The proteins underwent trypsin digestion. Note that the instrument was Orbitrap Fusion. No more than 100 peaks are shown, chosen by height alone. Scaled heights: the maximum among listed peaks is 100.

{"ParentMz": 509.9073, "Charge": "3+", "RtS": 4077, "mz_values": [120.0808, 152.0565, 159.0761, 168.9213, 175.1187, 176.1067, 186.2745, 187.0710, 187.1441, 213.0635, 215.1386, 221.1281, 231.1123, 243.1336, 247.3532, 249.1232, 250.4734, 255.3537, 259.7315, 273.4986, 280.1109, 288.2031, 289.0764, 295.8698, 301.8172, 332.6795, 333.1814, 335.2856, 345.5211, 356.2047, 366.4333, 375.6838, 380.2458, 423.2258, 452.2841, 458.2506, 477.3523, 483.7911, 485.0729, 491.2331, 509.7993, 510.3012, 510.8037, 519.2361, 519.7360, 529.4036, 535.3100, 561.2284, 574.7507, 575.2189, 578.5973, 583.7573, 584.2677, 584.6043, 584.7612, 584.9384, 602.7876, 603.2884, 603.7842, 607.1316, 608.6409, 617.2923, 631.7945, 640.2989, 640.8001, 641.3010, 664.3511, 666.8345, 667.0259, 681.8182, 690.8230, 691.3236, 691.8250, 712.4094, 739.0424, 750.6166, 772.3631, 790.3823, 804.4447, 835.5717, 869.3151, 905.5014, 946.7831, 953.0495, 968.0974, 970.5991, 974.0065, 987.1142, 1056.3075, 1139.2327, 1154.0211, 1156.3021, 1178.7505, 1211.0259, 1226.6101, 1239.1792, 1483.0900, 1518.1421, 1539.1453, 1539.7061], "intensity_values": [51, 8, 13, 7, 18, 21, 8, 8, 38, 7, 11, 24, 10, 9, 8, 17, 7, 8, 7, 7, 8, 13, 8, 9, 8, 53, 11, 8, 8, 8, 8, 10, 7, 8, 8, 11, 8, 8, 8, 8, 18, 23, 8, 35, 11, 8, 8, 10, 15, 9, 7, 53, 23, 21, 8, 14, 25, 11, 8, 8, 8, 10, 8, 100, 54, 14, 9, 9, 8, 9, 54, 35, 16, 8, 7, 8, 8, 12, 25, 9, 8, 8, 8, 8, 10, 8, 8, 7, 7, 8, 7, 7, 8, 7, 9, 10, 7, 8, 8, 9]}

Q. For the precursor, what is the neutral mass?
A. M = (m/z − 1.00728) × 3 = 1526.700 Da.

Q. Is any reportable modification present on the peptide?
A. None.

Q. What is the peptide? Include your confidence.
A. FTLEEEDFRGER
Probability correct: 0.99

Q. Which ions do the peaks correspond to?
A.
175.1187 y_1
664.3511 y_5
332.6795 y_5 2+
519.2361 y_8 2+
583.7573 y_9 2+
640.2989 y_10 2+
690.8230 y_11 2+
249.1232 b_2
584.2677 b_9 2+
574.7507 y_9-H2O 2+
681.8182 y_11-H2O 2+
231.1123 b_2-H2O
221.1281 a_2
120.0808 imm. F
333.1814 y_5 2+ iso1
519.7360 y_8 2+ iso1
640.8001 y_10 2+ iso1
641.3010 y_10 2+ iso2
691.3236 y_11 2+ iso1
691.8250 y_11 2+ iso2

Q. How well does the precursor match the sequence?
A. A theoretical m/z of 509.9073 puts the error at 0.0 ppm.

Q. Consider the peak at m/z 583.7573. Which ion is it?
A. That peak, m/z 583.7573, is y_9 2+: the last 9 residues (EEEDFRGER), charge 2+.

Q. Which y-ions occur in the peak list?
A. y1, y5, y8, y9, y10 and y11.

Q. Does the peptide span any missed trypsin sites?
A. After R9; 1 in total.